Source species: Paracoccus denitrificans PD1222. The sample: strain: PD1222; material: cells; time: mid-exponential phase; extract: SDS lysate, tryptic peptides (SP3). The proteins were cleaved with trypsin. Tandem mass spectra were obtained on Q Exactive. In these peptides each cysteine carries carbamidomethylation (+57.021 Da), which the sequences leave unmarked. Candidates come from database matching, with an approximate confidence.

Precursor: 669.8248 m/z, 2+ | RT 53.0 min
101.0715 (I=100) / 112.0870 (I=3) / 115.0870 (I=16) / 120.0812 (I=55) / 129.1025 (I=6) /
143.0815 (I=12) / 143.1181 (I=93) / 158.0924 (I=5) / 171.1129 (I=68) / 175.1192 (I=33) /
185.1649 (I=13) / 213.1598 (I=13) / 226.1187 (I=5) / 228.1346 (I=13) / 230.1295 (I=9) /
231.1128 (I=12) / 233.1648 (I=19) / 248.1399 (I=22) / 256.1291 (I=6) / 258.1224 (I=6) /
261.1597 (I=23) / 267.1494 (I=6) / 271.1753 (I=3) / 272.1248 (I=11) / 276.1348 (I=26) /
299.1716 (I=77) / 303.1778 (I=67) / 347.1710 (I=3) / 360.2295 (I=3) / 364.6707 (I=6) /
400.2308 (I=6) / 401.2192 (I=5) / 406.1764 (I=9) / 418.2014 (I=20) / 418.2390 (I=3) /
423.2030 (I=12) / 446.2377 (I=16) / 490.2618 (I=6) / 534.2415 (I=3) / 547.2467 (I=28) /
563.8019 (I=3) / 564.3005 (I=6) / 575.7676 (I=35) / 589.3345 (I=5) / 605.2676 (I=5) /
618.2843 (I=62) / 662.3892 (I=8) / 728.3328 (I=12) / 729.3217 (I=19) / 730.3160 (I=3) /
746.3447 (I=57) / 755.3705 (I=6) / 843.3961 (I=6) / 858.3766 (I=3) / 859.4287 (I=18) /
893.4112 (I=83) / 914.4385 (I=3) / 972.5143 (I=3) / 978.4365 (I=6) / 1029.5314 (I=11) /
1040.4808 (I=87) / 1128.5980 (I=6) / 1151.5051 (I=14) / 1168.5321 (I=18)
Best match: AVQFFQAEDGAR
Confidence: firm, 99%
Modifications: none
Matched intensity: 78%
Backbone bonds with an ion: 9 of 11
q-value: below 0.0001
Protein: Hydrolase or acyltransferase (Pden_1652, A1B2K5)
Neutral mass: 1337.635 Da
Order taken from the database: A1-V2, G10-A11
What each peak is:
* 101.0715 = Q immonium
* 112.0870 = R-NH3 immonium
* 120.0812 = F immonium
* 143.1181 = a2
* 158.0924 = y1-NH3
* 171.1129 = b2
* 175.1192 = y1
* 228.1346 = int(VQ)
* 248.1399 = int(QF-CO)
* 271.1753 = a3
* 276.1348 = int(QF)
* 299.1716 = b3
* 303.1778 = y3
* 347.1710 = int(FQA)
* 364.6707 = y7-H2O(2+)
* 418.2014 = y4
* 423.2030 = int(QFF)
* 446.2377 = b4
* 547.2467 = y5
* 575.7676 = y10-H2O(2+)
* 618.2843 = y6
* 728.3328 = y7-H2O
* 729.3217 = y7-NH3
* 746.3447 = y7
* 893.4112 = y8
* 1040.4808 = y9
* 1151.5051 = y10-NH3
* 1168.5321 = y10